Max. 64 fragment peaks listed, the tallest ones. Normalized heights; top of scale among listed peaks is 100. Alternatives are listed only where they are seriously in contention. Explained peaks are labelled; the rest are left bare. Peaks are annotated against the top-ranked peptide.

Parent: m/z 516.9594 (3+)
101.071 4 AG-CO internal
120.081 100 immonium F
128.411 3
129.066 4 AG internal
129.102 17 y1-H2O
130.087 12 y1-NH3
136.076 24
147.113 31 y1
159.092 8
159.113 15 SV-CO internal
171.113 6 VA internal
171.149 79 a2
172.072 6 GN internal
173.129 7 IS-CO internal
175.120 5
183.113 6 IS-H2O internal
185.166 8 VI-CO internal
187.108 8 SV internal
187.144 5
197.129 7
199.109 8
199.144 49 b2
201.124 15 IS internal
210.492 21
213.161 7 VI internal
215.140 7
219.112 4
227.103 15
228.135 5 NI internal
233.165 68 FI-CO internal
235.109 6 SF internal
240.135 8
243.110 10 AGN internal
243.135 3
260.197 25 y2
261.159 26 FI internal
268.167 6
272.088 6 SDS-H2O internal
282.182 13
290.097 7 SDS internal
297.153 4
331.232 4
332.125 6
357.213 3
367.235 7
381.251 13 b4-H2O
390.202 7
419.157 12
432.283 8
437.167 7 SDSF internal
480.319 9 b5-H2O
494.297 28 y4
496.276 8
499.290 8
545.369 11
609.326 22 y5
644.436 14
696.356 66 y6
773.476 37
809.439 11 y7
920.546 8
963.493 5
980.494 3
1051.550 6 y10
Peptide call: VVISVAGNISDSFIK, 99%
Formula: C70H117N17O22; Cleavages seen: 8 of 14; Protein: Uncharacterized zinc protease YmxG (ymxG, Q04805); Position in protein: 184-198; Protein's organism: Bacillus subtilis; Measured neutral mass: 1547.856 Da

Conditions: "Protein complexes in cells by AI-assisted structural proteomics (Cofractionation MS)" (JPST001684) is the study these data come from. Taxonomy: Bacillus subtilis subsp. subtilis str. 168. Conditions of this sample: strain: 168. Protein digestion was performed with trypsin. The mass spectrometer was Q Exactive.